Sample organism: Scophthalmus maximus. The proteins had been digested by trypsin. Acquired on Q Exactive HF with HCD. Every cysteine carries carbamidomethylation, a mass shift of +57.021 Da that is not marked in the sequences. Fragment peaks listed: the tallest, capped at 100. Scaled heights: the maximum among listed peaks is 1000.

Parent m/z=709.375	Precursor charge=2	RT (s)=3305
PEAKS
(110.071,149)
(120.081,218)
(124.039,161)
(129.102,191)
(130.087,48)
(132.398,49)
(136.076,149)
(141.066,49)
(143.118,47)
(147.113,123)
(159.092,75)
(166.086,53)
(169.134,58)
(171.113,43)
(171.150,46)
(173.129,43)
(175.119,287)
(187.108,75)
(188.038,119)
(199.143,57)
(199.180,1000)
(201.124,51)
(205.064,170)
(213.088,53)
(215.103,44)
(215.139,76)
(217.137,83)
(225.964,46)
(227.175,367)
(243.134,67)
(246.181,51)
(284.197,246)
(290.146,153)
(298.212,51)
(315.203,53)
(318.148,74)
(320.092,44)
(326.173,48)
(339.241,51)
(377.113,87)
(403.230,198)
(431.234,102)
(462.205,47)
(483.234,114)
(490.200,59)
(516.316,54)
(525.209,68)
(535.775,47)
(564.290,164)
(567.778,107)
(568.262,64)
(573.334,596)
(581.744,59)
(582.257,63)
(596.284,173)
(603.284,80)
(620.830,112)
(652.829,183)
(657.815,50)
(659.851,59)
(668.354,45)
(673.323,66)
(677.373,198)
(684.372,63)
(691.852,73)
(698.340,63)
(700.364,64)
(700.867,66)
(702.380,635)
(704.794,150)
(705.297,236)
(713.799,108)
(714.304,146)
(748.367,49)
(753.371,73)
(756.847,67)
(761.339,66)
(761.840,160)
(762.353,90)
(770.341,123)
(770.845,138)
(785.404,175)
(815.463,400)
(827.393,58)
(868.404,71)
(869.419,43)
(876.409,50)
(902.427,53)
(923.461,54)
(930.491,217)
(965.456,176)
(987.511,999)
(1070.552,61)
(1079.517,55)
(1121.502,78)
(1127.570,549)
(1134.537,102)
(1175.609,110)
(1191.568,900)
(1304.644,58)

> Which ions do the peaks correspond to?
{"internal LG-CO": 143.118, "internal LG": 171.113, "y1": 175.119, "a2": 199.180, "internal GM[Oxidation]": 205.064, "internal IE-CO": 215.139, "b2": 227.175, "internal IE": 243.134, "b3": 284.197, "y2": 290.146, "internal LGM[Oxidation]": 318.148, "internal M[Oxidation]GD": 320.092, "internal GM[Oxidation]GD": 377.113, "y3": 403.230, "b4": 431.234, "y4": 516.316, "y10-CH4SO^2": 535.775, "y11-CH4SO^2": 564.290, "y10^2": 567.778, "y5": 573.334, "y11^2": 596.284, "b6": 603.284, "y12-CH4SO^2": 620.830, "y12^2": 652.829, "parent-CH4SO^2": 677.373, "y6-H2O": 684.372, "parent-H2O^2": 700.364, "parent-NH3^2": 700.867, "y6": 702.380, "y7": 815.463, "b8-H2O": 827.393, "b9": 902.427, "y8": 930.491, "y9": 987.511, "y10-CH4SO": 1070.552, "y11-CH4SO": 1127.570, "y10": 1134.537, "y11": 1191.568, "y12": 1304.644}

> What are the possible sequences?
LLGM[Oxidation]GDIEGLIDR
Assignment confidence: secure, 99%

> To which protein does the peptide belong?
Signal recognition particle 54 kDa protein (srp54, A0A8D2ZL86), residues 294 to 306.

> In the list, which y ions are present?
y1, y2, y3, y4, y5, y6, y7, y8, y9, y10, y11 and y12.

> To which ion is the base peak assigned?
The ion observed at m/z 199.180 is a2. It represents the first 2 residues (LL), charge 1+, minus CO.